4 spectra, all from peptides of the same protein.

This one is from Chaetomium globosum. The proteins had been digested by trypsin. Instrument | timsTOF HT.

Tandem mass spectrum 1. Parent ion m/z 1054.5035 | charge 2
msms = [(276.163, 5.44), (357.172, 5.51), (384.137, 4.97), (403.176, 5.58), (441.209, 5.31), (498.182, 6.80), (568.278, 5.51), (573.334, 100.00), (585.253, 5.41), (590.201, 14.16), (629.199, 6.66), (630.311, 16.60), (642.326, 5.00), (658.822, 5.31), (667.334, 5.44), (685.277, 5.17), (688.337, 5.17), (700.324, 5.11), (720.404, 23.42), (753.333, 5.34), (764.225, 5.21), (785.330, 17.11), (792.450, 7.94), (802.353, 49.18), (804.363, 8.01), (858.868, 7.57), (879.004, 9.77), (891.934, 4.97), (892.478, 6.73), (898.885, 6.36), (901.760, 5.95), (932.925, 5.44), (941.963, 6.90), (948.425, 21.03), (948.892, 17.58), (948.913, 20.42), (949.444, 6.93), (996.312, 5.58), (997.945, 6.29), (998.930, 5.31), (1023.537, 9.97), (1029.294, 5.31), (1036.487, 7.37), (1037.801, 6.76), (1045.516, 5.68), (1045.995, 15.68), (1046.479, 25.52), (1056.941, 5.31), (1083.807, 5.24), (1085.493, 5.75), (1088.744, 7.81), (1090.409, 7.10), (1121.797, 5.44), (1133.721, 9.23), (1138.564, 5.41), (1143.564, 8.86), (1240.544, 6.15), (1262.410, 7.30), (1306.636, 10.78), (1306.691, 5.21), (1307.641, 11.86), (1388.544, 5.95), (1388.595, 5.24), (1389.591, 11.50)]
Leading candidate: IVSTDNGDPADMTAFPSLTR, confident, 99%
Annotation: y2+ = 276.163 | y5+ = 573.334 | b6+ = 630.311 | y6+ = 720.404 | b8-NH3+ = 785.330 | b8+ = 802.353 | y8+ = 892.478 | y18++ = 948.425 | y19++ = 997.945 | y9+ = 1023.537 | prec-H2O++ = 1045.516 | prec-NH3++ = 1045.995 | b11+ = 1085.493 | y10+ = 1138.564 | y12+ = 1306.636 | y12+ isotope = 1307.641 | b14+ = 1388.595

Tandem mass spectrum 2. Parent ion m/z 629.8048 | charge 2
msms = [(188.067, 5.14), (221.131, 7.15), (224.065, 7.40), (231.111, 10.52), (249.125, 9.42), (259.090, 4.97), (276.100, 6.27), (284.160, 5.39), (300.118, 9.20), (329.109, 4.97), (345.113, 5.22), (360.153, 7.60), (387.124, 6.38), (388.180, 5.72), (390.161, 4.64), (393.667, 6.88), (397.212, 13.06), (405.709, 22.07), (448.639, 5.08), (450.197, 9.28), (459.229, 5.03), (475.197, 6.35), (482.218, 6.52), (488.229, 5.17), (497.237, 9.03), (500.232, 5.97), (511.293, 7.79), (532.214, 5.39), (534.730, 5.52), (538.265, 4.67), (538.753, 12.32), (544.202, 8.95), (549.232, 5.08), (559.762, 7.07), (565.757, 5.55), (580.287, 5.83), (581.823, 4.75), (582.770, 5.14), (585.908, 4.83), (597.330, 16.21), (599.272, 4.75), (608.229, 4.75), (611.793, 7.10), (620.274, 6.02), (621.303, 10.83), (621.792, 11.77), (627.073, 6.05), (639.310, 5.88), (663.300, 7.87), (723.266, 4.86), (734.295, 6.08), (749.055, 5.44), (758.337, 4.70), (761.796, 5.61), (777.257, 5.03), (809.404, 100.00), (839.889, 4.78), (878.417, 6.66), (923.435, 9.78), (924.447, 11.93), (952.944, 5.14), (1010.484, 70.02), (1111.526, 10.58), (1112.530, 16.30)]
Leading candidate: FTSNPDSLSYK, confident, 99%
Annotation: a2+ = 221.131 | b2-H2O+ = 231.111 | b2+ = 249.125 | internal-PDS = 300.118 | y3+ = 397.212 | b4+ = 450.197 | y9-NH3++ = 497.237 | y5-NH3+ = 580.287 | y5+ = 597.330 | internal-PDSLSY = 663.300 | y7+ = 809.404 | y8+ = 923.435 | y9+ = 1010.484 | y10+ = 1111.526

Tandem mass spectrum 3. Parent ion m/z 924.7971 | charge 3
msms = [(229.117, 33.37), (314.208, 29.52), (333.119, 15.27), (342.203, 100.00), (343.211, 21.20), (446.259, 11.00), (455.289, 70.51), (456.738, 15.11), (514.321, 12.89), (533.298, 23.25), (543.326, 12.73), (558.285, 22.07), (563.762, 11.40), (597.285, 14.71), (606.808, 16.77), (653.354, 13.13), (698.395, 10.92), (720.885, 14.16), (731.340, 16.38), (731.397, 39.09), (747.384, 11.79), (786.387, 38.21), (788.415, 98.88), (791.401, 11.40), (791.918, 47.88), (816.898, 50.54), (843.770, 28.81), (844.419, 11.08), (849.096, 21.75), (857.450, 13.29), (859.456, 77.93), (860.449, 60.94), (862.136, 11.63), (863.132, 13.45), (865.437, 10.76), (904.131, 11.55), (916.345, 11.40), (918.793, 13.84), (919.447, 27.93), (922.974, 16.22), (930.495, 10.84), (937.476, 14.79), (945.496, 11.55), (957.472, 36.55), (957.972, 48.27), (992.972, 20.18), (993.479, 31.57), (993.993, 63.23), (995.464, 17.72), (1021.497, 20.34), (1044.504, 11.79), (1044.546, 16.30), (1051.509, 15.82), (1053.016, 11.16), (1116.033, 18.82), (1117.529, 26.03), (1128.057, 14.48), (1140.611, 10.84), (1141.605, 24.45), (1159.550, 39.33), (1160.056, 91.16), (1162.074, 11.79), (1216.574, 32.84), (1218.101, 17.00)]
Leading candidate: DILLSEDPTRPTTAAM[Oxidation]NAAGPTSDLAK, confident, 98%
Annotation: b2+ = 229.117 | a3+ = 314.208 | b3+ = 342.203 | y4+ = 446.259 | b4+ = 455.289 | y10-H2O++ = 456.738 | y5+ = 533.298 | b6-H2O+ = 653.354 | y7+ = 731.397 | b14-NH3++ = 747.384 | b7+ = 786.387 | y8+ = 788.415 | b15++ = 791.401 | y17++ = 816.898 | y9+ = 859.456 | b8-H2O+ = 865.437 | prec-H2O+++ = 918.793 | y10+ = 930.495 | b18++ = 957.472 | b18++ isotope = 957.972 | b19++ = 992.972 | b19++ isotope = 993.479 | y20++ = 993.993 | b20++ = 1021.497 | y11+ = 1044.546 | y21++ = 1051.509 | y22++ = 1116.033 | b10+ = 1140.611 | y23++ = 1159.550 | y23++ isotope = 1160.056

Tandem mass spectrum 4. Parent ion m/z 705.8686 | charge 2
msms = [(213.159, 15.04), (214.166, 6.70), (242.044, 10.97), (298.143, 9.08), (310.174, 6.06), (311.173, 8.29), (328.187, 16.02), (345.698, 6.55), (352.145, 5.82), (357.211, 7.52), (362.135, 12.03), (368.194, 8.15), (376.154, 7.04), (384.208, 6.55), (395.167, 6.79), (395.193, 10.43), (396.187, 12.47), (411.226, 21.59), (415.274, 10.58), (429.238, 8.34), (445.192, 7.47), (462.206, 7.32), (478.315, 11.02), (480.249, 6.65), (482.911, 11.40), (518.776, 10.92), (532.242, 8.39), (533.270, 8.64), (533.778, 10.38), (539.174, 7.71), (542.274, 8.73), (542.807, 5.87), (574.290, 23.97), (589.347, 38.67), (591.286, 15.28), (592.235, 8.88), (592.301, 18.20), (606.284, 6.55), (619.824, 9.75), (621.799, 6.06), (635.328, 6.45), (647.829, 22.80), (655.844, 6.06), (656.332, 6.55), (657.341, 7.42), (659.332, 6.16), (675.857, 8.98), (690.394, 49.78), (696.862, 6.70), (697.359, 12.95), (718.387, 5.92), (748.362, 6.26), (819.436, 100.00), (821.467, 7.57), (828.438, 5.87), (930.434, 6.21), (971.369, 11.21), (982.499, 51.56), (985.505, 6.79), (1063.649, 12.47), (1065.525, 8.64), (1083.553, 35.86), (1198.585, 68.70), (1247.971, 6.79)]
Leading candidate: VIDTYETPFGIR, confident, 99%
Annotation: b2+ = 213.159 | b3-H2O+ = 310.174 | b3+ = 328.187 | y6++ = 345.698 | b4-H2O+ = 411.226 | b4+ = 429.238 | y9-H2O++ = 533.270 | y9++ = 542.274 | b5-H2O+ = 574.290 | y5+ = 589.347 | y10-NH3++ = 591.286 | b5+ = 592.301 | y11-NH3++ = 647.829 | y11++ = 656.332 | y6+ = 690.394 | prec-H2O++ = 696.862 | prec-NH3++ = 697.359 | y7+ = 819.436 | y8+ = 982.499 | y9-H2O+ = 1065.525 | y9+ = 1083.553 | y10+ = 1198.585

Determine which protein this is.
Beta-galactosidase (CHGG_08387, Q2GUG7).

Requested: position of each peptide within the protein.
FTSNPDSLSYK (34-44), VIDTYETPFGIR (324-335), DILLSEDPTRPTTAAMNAAGPTSDLAK (480-506), IVSTDNGDPADMTAFPSLTR (794-813).

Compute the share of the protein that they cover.
8% (70 of 853 residues).